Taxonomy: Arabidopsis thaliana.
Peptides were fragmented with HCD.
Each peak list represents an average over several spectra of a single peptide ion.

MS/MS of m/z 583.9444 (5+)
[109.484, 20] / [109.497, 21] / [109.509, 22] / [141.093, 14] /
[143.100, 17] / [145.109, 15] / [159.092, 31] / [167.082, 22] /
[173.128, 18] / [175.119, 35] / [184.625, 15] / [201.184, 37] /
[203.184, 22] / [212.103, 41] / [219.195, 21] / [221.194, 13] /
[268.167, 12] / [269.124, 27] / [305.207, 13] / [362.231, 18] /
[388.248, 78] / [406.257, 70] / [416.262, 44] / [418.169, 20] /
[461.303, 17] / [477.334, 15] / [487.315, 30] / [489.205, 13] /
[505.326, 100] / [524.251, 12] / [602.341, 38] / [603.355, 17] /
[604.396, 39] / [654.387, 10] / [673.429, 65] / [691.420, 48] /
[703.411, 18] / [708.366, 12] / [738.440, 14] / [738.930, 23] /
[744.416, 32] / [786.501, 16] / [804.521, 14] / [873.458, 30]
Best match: (+304.21)-TVVSIPNGPSALAVK(+304.21)EAAWGLAR, firm
Molecular formula: C118[13C]14H219N35[15N]2O36
Calculated mass: 2914.6854 Da
Explained intensity: 62%
Backbone bonds with an ion: 11 of 22
Annotation:
b2+ 505.326
b1+ 406.257
b4-H2O+ 673.429
b4+ 691.420
y4+ 416.262
int. PN 212.103
b3+ 604.396
y5+ 602.341
y1+ 175.119
y7+ 744.416
W immonium 159.092
y8+ 873.458
b2-H2O+ 487.315
int. PNG 269.124
y11++ 13C 738.930
y5+ 13C 603.355
b5-H2O+ 786.501
a2+ 477.334
b5+ 804.521
y11++ 738.440
tag ion 305.207
int. PNGPSA 524.251